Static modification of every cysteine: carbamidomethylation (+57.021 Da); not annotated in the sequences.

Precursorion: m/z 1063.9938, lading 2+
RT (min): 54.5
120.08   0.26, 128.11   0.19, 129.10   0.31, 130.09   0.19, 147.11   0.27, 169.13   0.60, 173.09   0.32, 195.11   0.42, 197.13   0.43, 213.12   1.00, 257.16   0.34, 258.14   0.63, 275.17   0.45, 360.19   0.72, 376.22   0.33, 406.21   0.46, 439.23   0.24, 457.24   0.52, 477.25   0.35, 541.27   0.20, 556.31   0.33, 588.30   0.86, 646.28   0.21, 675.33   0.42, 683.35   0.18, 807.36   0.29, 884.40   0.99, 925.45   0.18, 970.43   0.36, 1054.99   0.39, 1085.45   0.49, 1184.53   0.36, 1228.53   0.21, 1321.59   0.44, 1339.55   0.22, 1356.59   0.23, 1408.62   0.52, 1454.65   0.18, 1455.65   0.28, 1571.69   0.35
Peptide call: [+42.0106]-LGFPVYSHVDYSNEAMQK, probability 90%
PTMs: acetylation on the N-terminus
Theoretical neutral mass: 2125.9779 Da
Mass error: -2.3 ppm
Share of listed intensity explained: 78%
Bond coverage: 14 of 17
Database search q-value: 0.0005
Residues whose order the peaks leave open: L1-G2, S12-E14
Ion assignments:
immonium F	120.08
a1	128.11
y1-H2O	129.10
y1-NH3	130.09
y1	147.11
internal PV-CO	169.13
b2-H2O	195.11
internal PV	197.13
b2	213.12
y2-H2O	257.16
y2-NH3	258.14
y2	275.17
b3	360.19
y3	406.21
b4-H2O	439.23
b4	457.24
y4	477.25
b5	556.31
internal PVYSHV	683.35
y7	807.36
y15(2+)	884.40
b8-H2O	925.45
y8	970.43
precursor-H2O(2+)	1054.99
y9	1085.45
y10	1184.53
y11	1321.59
y12	1408.62
y13	1571.69

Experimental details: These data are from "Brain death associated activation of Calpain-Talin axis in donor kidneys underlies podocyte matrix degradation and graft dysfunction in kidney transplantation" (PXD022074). The sample was taken from Homo sapiens. Sample conditions: run type: fraction series; material: kidney cortex biopsy, pooled; fraction: gel slice 17. The protease here was trypsin. Measurements were performed with Q Exactive HF as the instrument.